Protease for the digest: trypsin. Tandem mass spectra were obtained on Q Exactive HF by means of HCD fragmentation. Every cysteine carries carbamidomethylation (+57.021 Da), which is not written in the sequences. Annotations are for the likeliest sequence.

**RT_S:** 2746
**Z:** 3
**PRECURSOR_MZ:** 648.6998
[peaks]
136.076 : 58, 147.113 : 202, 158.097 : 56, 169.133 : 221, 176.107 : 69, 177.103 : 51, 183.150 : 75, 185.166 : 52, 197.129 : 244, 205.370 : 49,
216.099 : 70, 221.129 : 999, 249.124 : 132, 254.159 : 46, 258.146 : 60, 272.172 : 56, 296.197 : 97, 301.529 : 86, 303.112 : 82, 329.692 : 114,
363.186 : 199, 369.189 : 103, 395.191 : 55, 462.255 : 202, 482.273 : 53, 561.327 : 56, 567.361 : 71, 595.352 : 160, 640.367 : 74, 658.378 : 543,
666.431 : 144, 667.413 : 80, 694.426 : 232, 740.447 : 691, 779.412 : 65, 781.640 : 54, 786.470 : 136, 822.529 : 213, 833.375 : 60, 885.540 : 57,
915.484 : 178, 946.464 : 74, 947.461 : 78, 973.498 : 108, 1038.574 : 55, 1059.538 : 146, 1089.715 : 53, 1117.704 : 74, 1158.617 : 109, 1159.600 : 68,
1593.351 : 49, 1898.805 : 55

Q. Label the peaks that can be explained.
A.
y1 +K	147.113
y3 +SE	363.186
y4 +V	462.255
y5 +V	561.327
y6 +P	658.378
y6(2+)	329.692
y7 +K	786.470
y8 +V	885.540
y13(2+)	740.447
b2 +TF	249.124
b7	833.375
b8 +I	946.464
b9 +L	1059.538
b10 +V	1158.617
y2-H2O	258.146
y6-H2O	640.367
a2	221.129
int(PV-CO)	169.133
int(PV)	197.129
int(PR)	254.159
int(PVV)	296.197
int(DPR)	369.189
int(PRDI)	482.273
int(PRDIL)	595.352
int(PRDILV)	694.426
b8 M+1	947.461

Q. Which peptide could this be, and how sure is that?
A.
1. TFTDPRDILVKPVVSEK [99%]

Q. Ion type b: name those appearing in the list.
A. b2, b7, b8, b9 and b10.